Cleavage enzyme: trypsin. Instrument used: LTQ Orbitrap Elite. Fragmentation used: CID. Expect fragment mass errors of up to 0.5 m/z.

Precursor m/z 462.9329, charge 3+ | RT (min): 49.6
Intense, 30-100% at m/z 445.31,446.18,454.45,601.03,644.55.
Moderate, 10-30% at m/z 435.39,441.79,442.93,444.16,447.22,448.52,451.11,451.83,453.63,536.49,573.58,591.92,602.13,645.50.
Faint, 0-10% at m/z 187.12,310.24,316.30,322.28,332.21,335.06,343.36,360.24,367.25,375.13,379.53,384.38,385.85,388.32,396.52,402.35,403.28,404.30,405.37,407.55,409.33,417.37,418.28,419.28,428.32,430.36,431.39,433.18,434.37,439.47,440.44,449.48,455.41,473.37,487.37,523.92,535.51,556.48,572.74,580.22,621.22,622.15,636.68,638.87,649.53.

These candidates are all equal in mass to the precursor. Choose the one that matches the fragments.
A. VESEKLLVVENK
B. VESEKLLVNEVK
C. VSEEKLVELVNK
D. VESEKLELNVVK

C
The matched b and y ions number 10 for A, 11 for B, 13 for C and 10 for D.

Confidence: very high
Assigned peaks: 187.12 [b2] | 316.30 [b3] | 360.24 [y3] | 445.31 [b4] | 473.37 [y4] | 536.49 [y9^2] | 601.03 [y10^2] | 644.55 [y11^2]